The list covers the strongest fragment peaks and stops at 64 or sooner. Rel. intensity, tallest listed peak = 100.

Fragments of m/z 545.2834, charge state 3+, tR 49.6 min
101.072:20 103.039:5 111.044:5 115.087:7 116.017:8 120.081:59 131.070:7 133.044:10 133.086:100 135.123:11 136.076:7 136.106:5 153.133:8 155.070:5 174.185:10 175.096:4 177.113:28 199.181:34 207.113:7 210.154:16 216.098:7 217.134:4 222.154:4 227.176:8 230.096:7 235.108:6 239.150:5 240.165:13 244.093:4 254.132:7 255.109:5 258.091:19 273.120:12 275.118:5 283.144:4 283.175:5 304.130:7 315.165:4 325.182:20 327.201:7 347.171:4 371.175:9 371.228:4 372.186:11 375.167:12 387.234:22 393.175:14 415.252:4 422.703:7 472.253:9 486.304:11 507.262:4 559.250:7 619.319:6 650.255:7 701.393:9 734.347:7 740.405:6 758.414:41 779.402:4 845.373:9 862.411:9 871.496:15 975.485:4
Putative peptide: FSSAPC[Carbamidomethyl]LLGSQVFSK[Label:13C(6)]
ID confidence: 0.99
Alternative assignments: none
Precursor neutral mass: 1632.828 Da
Order not shown by the fragments: F1-S2, S3-A4, P5-C6, S10-Q11
Fragment annotation:
101.072 20 immonium Q
103.039 5 n/a
111.044 5 n/a
115.087 7 n/a
116.017 8 n/a
120.081 59 immonium F
131.070 7 n/a
133.044 10 immonium C(cam)
133.086 100 n/a
135.123 11 y1-H2O
136.076 7 n/a
136.106 5 y1-NH3
153.133 8 y1
155.070 5 n/a
174.185 10 n/a
175.096 4 n/a
177.113 28 n/a
199.181 34 n/a
207.113 7 a2
210.154 16 n/a
216.098 7 n/a
217.134 4 n/a
222.154 4 y2-H2O
227.176 8 n/a
230.096 7 n/a
235.108 6 b2
239.150 5 n/a
240.165 13 y2
244.093 4 n/a
254.132 7 n/a
255.109 5 int(GSQ-H2O)
258.091 19 n/a
273.120 12 int(GSQ)
275.118 5 n/a
283.144 4 n/a
283.175 5 n/a
304.130 7 b3-H2O
315.165 4 int(SQV)
325.182 20 n/a
327.201 7 n/a
347.171 4 n/a
371.175 9 int(PC[Carbamidomethyl]L)
371.228 4 int(LLGS)
372.186 11 int(GSQV)
375.167 12 b4-H2O
387.234 22 y3
393.175 14 b4
415.252 4 n/a
422.703 7 n/a
472.253 9 n/a
486.304 11 y4
507.262 4 n/a
559.250 7 n/a
619.319 6 n/a
650.255 7 b6
701.393 9 y6
734.347 7 n/a
740.405 6 y7-H2O
758.414 41 y7
779.402 4 n/a
845.373 9 n/a
862.411 9 n/a
871.496 15 y8
975.485 4 n/a

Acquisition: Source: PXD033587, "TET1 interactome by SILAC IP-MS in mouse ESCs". Species: Mus musculus. Proteins were proteolysed with trypsin. Data were collected with HCD fragmentation on LTQ Orbitrap Velos.